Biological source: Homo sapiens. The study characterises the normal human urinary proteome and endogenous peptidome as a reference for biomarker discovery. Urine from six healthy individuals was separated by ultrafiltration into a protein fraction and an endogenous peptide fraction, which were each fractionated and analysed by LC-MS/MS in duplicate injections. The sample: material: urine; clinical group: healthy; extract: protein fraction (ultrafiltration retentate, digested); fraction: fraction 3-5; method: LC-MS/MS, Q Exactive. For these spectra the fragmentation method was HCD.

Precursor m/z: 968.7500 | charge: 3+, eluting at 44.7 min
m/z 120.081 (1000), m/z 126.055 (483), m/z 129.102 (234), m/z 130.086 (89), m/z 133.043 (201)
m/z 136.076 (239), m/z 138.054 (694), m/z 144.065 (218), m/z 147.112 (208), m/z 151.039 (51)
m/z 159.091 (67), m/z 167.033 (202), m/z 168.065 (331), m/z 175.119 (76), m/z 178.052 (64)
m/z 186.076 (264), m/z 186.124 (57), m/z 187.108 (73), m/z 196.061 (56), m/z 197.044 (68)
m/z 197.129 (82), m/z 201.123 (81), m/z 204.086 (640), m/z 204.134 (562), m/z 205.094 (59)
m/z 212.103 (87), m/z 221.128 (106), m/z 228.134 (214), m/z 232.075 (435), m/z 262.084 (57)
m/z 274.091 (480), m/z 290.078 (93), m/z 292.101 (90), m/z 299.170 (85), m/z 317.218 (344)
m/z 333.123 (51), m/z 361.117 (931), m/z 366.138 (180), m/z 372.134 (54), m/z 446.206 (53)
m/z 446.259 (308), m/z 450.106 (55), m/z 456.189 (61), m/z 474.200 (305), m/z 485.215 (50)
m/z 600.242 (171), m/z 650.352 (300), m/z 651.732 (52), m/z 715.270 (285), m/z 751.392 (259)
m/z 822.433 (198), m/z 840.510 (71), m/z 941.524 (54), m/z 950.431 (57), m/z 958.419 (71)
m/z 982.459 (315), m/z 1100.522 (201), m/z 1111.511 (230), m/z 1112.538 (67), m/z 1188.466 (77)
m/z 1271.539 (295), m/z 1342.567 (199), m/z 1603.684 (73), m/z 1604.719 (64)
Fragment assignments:
imm F	120.08
b3	361.12
y2	204.13
b2	232.08
y3	317.22
y9	982.46
y4	446.26
b4	474.20
y6	650.35
y11	1271.54
PNC(+57.02)LDD internal	715.27
y7	751.39
y1-H2O	129.10
y10	1111.51
LGG internal	228.13
y1	147.11
a1	133.04
y12	1342.57
y8	822.43
PNC(+57.02)LD internal	600.24
C(+57.02)E internal	290.08
y1-NH3	130.09
PN internal	212.10
b10	1188.47
y2-NH3	187.11
y15	1603.68
b8	958.42
b4-H2O	456.19
C(+57.02)E-CO internal	262.08
y2-H2O	186.12
C(+57.02)EC(+57.02) internal	450.11
PNC(+57.02) internal	372.13
a4	446.21
a3	333.12
LPNC(+57.02) internal	485.22
Likeliest peptide: C(+57.02)AELPNC(+57.02)LDDLGGFAC(+57.02)EC(+57.02)ATGFELGK
Probability: 0.99
Modified residues: carbamidomethylation on C1, carbamidomethylation on C7, carbamidomethylation on C16 and carbamidomethylation on C18
Molecular formula: C121H186N32O43S4
Calculated monoisotopic mass: 2903.2234 Da
Bond coverage: 17 of 25
Source protein: C-type lectin domain family 14 member A (CLEC14A, Q86T13)
Residues: 256-281
Protein's organism: Homo sapiens